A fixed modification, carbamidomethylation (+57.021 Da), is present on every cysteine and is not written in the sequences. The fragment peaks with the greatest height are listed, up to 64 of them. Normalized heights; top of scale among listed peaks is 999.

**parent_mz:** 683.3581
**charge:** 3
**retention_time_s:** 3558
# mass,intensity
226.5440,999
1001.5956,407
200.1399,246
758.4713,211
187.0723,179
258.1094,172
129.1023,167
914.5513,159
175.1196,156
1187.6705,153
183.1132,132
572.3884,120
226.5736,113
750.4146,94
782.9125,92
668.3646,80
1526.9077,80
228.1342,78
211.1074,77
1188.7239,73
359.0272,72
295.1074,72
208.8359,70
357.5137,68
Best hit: QVGEAASAM[Oxidation]SVSGVWGVIKR
Estimated confidence: good, 90%
Lower-ranked matches: n/a
Formula: C88H146N26O28S
Error: +0.2 ppm
Intensity explained: 44%
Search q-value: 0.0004
Source protein: ClpP/crotonase (FOMPIDRAFT_1117410, S8ED20)
Precursor neutral mass: 2047.052 Da
Order taken from the database: Q1-V2, G3-M9, S10-V11, G13-V14, G16-K19
Fragment matches: 175.1196 y1 | 572.3884 y5 | 758.4713 y6 | 914.5513 y8 | 1001.5956 y9 | 1187.6705 y11 | 228.1342 b2 | 211.1074 b2-NH3 | 200.1399 a2 | 258.1094 int GEA

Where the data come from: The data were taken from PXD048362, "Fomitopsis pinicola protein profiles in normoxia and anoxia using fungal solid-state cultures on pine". Material from Fomitopsis pinicola was analysed. Cleavage enzyme: trypsin. Which instrument? Orbitrap Exploris 480.